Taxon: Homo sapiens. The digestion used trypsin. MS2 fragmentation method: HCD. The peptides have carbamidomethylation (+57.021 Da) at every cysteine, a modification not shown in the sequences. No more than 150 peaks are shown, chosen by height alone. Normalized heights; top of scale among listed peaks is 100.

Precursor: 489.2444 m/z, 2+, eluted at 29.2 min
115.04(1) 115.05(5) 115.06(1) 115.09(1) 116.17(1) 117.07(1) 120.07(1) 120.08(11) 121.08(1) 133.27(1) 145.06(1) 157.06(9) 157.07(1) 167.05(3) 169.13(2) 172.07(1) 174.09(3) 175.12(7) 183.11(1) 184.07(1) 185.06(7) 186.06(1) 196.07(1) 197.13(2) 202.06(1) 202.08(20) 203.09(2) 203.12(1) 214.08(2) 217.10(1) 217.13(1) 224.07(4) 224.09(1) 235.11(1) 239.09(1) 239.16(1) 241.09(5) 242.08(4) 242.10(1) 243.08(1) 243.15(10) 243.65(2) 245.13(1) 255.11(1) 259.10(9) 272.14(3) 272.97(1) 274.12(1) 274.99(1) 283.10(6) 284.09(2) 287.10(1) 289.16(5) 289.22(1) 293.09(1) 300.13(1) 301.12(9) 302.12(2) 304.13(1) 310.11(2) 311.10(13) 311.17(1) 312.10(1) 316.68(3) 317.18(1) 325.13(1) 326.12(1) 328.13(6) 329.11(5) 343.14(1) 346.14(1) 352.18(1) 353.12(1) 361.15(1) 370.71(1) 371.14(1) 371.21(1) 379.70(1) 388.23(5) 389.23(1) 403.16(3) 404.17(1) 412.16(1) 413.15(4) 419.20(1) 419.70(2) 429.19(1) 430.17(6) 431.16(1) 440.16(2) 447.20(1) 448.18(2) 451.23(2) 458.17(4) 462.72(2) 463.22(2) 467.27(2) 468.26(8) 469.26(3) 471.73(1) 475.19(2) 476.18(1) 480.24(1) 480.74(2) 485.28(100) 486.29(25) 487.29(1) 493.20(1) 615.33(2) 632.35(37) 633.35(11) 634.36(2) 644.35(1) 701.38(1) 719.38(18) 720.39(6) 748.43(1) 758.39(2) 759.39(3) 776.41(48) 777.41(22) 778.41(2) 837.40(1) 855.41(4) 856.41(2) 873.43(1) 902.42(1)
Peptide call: SNGSFPVNR
Match confidence: confident, 99%
PTMs: none
Chemical formula: C41H64N14O14
Theoretical neutral mass: 976.4726 Da
Error: +1.6 ppm
Intensity explained: 78%
Backbone bonds with an ion: 7 of 8
Protein match: D(2) dopamine receptor (DRD2, P14416)
Order taken from the database: S1-N2
Peak annotations: int. GS-CO (117.07), imm. F (120.08), imm. F 13C (121.08), int. GS (145.06), int. PV-CO (169.13), int. NG (172.07), a2 (174.09), y1 (175.12), b2-H2O (184.07), b2-NH3 (185.06), b2-NH3 13C (186.06), int. PV (197.13), b2 (202.08), b2 13C (203.09), int. SF-H2O (217.10), int. FP-CO (217.13), int. SF (235.11), b3-H2O (241.09), b3-NH3 (242.08), b3-H2O 13C (242.10), b3-NH3 13C (243.08), y4 2+ (243.15), y4 2+ 13C (243.65), int. FP (245.13), b3 (259.10), y2-NH3 (272.14), y2 (289.16), int. PVN (311.17), y5 2+ (316.68), y5 2+ 13C (317.18), b4-H2O (328.13), b4-NH3 (329.11), b4 (346.14), y3-NH3 (371.21), y7-H2O 2+ (379.70), y3 (388.23), y3 13C (389.23), y4-H2O (467.27), y4-NH3 (468.26), y4-NH3 13C (469.26), b5-H2O (475.19), b5-NH3 (476.18), p-H2O 2+ (480.24), y4 (485.28), y4 13C (486.29), y4 13C2 (487.29), b5 (493.20), y5-NH3 (615.33), y5 (632.35), y5 13C (633.35), y5 13C2 (634.36), y6-H2O (701.38), y6 (719.38), y6 13C (720.39), y7-H2O (758.39), y7 (776.41), y7 13C (777.41), y7 13C2 (778.41), y8-NH3 (873.43)